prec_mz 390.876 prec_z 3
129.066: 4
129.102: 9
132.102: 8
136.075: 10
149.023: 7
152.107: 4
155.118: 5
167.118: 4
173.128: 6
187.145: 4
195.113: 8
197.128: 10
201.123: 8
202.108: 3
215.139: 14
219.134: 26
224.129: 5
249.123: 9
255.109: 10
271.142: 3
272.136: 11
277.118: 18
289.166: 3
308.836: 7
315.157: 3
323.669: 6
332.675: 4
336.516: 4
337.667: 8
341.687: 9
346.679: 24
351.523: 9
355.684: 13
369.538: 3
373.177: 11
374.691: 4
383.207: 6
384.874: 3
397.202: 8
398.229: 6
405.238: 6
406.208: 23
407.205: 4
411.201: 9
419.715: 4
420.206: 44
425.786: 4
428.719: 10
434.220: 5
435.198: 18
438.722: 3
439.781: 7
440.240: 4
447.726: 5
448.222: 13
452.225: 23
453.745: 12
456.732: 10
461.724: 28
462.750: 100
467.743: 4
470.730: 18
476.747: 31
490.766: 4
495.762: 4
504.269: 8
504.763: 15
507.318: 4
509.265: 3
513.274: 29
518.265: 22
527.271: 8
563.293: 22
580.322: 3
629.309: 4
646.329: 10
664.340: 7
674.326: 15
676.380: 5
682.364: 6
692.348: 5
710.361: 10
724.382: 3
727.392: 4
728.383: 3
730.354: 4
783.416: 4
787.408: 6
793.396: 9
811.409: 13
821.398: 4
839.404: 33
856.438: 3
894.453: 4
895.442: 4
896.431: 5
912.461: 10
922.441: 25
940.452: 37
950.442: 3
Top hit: DRYKFEITV 0.99
PTMs: none
Molecular formula: C54H83N13O16
Explained intensity: 32%
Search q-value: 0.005
Species: Homo sapiens
Assignments: 420.206 is b6++, 839.404 is b6, 476.747 is b7++, 219.134 is y2, 346.679 is b5-H2O++, 518.265 is b8-H2O++, 563.293 is b4, 435.198 is b3, 355.684 is b5++, 811.409 is a6, 272.136 is b2, 136.075 is Imm-Y, 710.361 is b5, 255.109 is b2-NH3, 411.201 is b6-H2O++, 201.123 is y2-H2O, 527.271 is b8++, 682.364 is a5, 692.348 is b5-H2O, 467.743 is b7-H2O++, 407.205 is a3, 821.398 is b6-H2O, 384.874 is parent-H2O+++

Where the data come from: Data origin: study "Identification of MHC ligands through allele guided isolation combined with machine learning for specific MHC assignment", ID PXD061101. Sample: Homo sapiens. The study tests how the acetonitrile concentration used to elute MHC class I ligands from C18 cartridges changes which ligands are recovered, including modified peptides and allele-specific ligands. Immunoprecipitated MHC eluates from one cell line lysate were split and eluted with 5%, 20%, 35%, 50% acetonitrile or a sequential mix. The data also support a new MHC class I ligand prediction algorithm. Sample conditions: strain: LP-1; material: cell line MHC class I immunopeptides; extract: 35% acetonitrile C18 elution. No protease was added before measurement. Fragmentation: HCD; instrument: Q Exactive.